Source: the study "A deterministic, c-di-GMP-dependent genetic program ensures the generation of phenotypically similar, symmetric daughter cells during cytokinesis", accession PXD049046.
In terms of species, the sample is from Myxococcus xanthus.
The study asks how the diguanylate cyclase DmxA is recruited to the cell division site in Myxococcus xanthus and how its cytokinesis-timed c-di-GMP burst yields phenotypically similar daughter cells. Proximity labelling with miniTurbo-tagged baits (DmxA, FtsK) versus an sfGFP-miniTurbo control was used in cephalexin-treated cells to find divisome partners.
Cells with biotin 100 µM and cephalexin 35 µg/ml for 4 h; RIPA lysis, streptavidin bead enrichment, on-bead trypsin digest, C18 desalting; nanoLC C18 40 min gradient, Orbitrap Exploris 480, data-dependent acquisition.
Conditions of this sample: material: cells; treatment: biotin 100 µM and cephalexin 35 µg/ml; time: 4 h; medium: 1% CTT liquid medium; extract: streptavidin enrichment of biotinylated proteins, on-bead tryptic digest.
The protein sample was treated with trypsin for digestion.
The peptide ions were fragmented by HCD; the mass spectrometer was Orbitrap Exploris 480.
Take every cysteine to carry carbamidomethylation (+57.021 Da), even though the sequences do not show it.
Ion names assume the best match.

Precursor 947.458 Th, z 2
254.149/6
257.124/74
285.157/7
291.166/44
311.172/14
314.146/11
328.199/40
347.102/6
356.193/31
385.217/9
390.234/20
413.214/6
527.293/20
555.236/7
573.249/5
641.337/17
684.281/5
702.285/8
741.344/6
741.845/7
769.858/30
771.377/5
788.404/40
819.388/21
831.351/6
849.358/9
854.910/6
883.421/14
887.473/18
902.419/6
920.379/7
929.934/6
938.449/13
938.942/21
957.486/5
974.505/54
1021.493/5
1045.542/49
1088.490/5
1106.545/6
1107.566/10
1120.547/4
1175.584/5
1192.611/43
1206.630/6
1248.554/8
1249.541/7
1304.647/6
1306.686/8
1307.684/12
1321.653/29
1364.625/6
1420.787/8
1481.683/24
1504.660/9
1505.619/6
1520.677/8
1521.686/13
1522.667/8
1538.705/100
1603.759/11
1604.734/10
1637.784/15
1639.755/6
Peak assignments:
* 291.166 = y3 +GSK
* 390.234 = y4 +V
* 527.293 = y5 +H
* 641.337 = y6 +N
* 788.404 = y7 +F
* 887.473 = y8 +V
* 974.505 = y9 +S
* 1045.542 = y10 +A
* 1192.611 = y11 +F
* 1321.653 = y12 +E
* 1481.683 = y13 +C
* 741.344 = y13^2
* 1538.705 = y14 +G
* 769.858 = y14^2
* 1637.784 = y15 +V
* 819.388 = y15^2
* 854.910 = y16^2 +A
* 883.421 = y17^2 +G
* 257.124 = b4
* 356.193 = b5 +V
* 413.214 = b6 +G
* 573.249 = b7 +C
* 702.285 = b8 +E
* 849.358 = b9 +F
* 1504.660 = b15
* 771.377 = y7-17
* 957.486 = y9-17
* 1175.584 = y11-17
* 1521.686 = y14-17
* 555.236 = b7-18
* 684.281 = b8-18
* 831.351 = b9-18
* 1088.490 = b12-18
* 328.199 = a5
* 385.217 = a6
* 938.449 = precursor-18^2
* 938.942 = precursor-17^2
* 285.157 = int. GAVG
* 347.102 = int. GCE
* 741.845 = y13^2 iso1
Proposed peptides: {"GAGAVGCEFASVFNHVGSK": 0.90}
Formula: C82H124N24O26S | Intensity explained: 82% | Bond coverage: 15 of 18 | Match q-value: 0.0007